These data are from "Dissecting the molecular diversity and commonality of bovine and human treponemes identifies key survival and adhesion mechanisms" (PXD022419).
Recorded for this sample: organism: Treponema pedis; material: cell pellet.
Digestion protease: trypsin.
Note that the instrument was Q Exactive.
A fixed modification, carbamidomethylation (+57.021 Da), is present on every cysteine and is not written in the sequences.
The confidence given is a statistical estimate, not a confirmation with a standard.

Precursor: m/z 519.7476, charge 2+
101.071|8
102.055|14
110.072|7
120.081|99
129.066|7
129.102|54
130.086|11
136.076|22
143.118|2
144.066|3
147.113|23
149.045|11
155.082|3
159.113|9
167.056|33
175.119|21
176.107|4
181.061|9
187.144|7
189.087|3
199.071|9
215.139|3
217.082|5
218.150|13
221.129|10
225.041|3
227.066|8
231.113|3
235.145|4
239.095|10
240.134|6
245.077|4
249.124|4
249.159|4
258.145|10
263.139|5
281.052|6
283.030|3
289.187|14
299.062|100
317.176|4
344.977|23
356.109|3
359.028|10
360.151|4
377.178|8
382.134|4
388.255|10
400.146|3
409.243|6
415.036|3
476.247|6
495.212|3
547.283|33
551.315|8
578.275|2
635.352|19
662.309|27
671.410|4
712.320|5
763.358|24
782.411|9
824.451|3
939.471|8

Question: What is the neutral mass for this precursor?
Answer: 1037.481 Da, calculated as (m/z − 1.00728) × 2.

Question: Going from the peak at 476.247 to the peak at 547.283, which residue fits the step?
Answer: The gap equals 71.036 and corresponds to alanine (A), which has a residue mass of 71.037.

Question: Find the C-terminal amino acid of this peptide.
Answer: Residue: arginine (R).

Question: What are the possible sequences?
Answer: GAFTDAVSDR
P(correct): 0.99

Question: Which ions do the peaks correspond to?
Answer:
ion	m/z
y1	175.119
y4	476.247
y5	547.283
y7	763.358
b2	129.066
b4	377.178
b7	662.309
y3-17	360.151
a2	101.071
int AVS-18	240.134
int AVS	258.145
F immonium	120.081

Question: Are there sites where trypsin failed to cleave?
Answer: None were missed.

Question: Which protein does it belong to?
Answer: Sigma-54 dependent transcriptional regulator (TPE_1923, S5ZP51, Treponema pedis), residues 270 to 279.

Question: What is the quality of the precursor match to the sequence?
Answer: The m/z calculates to 519.7462, so the error is +2.8 ppm.